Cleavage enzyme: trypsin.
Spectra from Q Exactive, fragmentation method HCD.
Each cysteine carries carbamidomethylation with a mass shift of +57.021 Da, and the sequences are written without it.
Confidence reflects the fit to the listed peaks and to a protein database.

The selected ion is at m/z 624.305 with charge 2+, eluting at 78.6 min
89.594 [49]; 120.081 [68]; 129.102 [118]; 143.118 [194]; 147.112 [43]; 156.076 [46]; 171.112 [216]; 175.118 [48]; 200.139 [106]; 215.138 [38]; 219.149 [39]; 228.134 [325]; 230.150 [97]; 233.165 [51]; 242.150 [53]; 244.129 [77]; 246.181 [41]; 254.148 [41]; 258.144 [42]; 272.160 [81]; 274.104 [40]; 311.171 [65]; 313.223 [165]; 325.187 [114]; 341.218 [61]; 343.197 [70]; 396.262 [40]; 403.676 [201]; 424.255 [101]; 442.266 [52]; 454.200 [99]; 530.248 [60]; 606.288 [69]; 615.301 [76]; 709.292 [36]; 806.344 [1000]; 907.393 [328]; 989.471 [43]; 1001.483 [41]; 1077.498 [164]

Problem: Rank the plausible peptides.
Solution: VAGLTPCSESAR
Match confidence: 0.99
Not ruled out: none in contention

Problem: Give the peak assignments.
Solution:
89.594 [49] n/a; 120.081 [68] n/a; 129.102 [118] n/a; 143.118 [194] a2; 147.112 [43] n/a; 156.076 [46] n/a; 171.112 [216] b2; 175.118 [48] y1; 200.139 [106] a3; 215.138 [38] internal-LT; 219.149 [39] n/a; 228.134 [325] b3; 230.150 [97] n/a; 233.165 [51] n/a; 242.150 [53] internal-AGL; 244.129 [77] n/a; 246.181 [41] n/a; 254.148 [41] internal-GLT-H2O; 258.144 [42] n/a; 272.160 [81] internal-GLT; 274.104 [40] n/a; 311.171 [65] n/a; 313.223 [165] a4; 325.187 [114] n/a; 341.218 [61] b4; 343.197 [70] internal-AGLT; 396.262 [40] n/a; 403.676 [201] y7^2+; 424.255 [101] b5-H2O; 442.266 [52] b5; 454.200 [99] y8^2+; 530.248 [60] y10-H2O^2+; 606.288 [69] n/a; 615.301 [76] parent-H2O^2+; 709.292 [36] y6; 806.344 [1000] y7; 907.393 [328] y8; 989.471 [43] n/a; 1001.483 [41] n/a; 1077.498 [164] y10

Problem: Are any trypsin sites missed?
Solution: None were missed.